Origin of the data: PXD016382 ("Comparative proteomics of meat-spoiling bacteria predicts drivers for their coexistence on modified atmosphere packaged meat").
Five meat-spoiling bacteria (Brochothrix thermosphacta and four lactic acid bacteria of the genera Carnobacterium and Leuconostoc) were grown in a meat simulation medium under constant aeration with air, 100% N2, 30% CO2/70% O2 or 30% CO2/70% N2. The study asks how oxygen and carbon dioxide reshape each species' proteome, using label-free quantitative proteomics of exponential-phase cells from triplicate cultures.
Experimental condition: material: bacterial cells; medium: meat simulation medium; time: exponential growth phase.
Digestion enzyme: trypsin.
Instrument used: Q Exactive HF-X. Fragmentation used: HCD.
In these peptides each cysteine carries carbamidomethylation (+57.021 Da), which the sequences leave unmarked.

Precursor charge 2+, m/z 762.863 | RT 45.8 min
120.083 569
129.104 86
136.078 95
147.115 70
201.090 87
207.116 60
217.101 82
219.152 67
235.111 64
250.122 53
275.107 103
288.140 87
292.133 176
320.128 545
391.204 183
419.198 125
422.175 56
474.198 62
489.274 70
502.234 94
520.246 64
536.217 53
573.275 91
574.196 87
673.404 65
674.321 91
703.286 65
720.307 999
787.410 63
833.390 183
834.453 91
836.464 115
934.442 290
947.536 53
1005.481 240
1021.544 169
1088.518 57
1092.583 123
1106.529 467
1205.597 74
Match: N[Deamidated]GFVTATLPSNCDK
Assignment confidence: 98%
Could also be: none
Monoisotopic mass: 1523.6926 Da | Intensity explained: 77% | Bond coverage: 9 of 13 | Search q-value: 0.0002 | Source protein: Peptidase T (pepT, A0AAW9K0S3) | Residues: 57-70 | Organism: Carnobacterium maltaromaticum | Order not fixed by the main ion series: N1-F3, P9-S10, C12-D13
Peak assignments:
m/z 120.083: immonium F
m/z 129.104: y1-H2O+
m/z 147.115: y1+
m/z 292.133: a3+
m/z 320.128: b3+
m/z 391.204: a4+
m/z 419.198: b4+
m/z 422.175: y3+
m/z 502.234: b5-H2O+
m/z 520.246: b5+
m/z 536.217: y4+
m/z 573.275: b6-H2O+
m/z 574.196: internal PSNCD
m/z 674.321: b7-H2O+
m/z 703.286: y6-NH3+
m/z 720.307: y6+
m/z 787.410: b8-H2O+
m/z 833.390: y7+
m/z 934.442: y8+
m/z 1005.481: y9+
m/z 1088.518: y10-H2O+
m/z 1106.529: y10+
m/z 1205.597: y11+